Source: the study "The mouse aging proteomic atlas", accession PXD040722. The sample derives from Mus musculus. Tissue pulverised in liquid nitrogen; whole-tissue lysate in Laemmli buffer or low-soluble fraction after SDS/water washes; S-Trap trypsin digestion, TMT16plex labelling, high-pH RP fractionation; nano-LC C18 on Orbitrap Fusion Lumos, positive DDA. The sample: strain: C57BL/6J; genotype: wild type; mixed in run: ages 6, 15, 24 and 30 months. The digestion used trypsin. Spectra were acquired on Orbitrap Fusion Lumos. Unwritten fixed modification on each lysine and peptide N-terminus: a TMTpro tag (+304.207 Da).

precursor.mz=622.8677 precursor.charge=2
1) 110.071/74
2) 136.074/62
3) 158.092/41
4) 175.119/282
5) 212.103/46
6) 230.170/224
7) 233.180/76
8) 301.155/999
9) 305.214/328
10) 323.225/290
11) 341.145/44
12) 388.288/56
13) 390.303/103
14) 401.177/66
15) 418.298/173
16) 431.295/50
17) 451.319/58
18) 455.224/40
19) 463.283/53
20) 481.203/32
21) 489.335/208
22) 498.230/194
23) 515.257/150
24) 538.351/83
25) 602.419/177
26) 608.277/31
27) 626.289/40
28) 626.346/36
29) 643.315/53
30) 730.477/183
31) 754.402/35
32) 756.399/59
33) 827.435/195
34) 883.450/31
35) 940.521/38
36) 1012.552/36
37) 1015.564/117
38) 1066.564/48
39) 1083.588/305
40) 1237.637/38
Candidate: IAIQPNER 99%
PTMs: only the fixed ones | Chemical formula: C48[13C]7H94N14[15N]2O16 | Monoisotopic mass: 1243.7209 Da | Precursor error: -0.1 ppm | Matched intensity: 45% | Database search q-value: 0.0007
Matched peaks:
1) 110.071/74 [?]
2) 136.074/62 [?]
3) 158.092/41 [y1-NH3]
4) 175.119/282 [y1]
5) 212.103/46 [?]
6) 230.170/224 [?]
7) 233.180/76 [?]
8) 301.155/999 [?]
9) 305.214/328 [intact tag]
10) 323.225/290 [?]
11) 341.145/44 [internal PNE]
12) 388.288/56 [?]
13) 390.303/103 [a1]
14) 401.177/66 [y3-NH3]
15) 418.298/173 [b1]
16) 431.295/50 [?]
17) 451.319/58 [?]
18) 455.224/40 [?]
19) 463.283/53 [?]
20) 481.203/32 [?]
21) 489.335/208 [b2]
22) 498.230/194 [y4-NH3]
23) 515.257/150 [y4]
24) 538.351/83 [?]
25) 602.419/177 [b3]
26) 608.277/31 [?]
27) 626.289/40 [y5-NH3]
28) 626.346/36 [?]
29) 643.315/53 [y5]
30) 730.477/183 [b4]
31) 754.402/35 [?]
32) 756.399/59 [y6]
33) 827.435/195 [y7]
34) 883.450/31 [?]
35) 940.521/38 [?]
36) 1012.552/36 [?]
37) 1015.564/117 [?]
38) 1066.564/48 [?]
39) 1083.588/305 [?]
40) 1237.637/38 [?]